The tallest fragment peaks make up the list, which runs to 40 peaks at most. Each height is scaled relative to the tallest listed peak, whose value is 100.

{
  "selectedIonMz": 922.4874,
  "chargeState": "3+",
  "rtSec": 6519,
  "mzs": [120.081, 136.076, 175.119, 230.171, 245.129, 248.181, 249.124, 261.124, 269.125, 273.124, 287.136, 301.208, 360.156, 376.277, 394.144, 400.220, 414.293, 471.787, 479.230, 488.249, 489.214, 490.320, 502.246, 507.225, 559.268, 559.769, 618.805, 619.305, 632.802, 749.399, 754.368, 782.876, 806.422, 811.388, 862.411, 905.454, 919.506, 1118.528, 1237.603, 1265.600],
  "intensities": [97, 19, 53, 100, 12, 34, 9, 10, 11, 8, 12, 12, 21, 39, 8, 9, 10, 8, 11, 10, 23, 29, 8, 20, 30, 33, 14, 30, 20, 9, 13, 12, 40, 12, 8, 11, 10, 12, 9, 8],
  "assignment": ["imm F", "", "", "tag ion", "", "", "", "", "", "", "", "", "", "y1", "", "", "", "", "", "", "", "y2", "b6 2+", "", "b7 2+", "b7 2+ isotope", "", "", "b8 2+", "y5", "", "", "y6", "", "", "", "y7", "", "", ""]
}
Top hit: [+229.1629]-RDENVC[+57.0215]NFLEGGLLIGGSDNK[+229.1629] [90%]
PTMs: a TMT 6/10/11-plex tag on the N-terminus, carbamidomethylation on C6 and a TMT 6/10/11-plex tag on K21; Monoisotopic mass: 2764.4220 Da; Mass error: +6.6 ppm; Matched intensity: 49%; Protein match: AP-3 complex subunit sigma-1 (Ap3s1, Q9DCR2); Order not shown by the fragments: R1-C6, L9-L14, G17-D19

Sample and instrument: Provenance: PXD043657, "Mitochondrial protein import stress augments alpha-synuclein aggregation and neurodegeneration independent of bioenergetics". Sample source (organism): Mus musculus. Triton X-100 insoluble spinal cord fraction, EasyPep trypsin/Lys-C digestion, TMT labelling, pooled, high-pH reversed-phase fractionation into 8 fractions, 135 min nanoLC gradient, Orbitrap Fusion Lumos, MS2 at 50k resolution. Sample details: material: spinal cord, Triton X-100 insoluble fraction; extract: 0.5% Triton X-100 insoluble fraction. Protease: trypsin. Analysis was carried out on Orbitrap Fusion Lumos.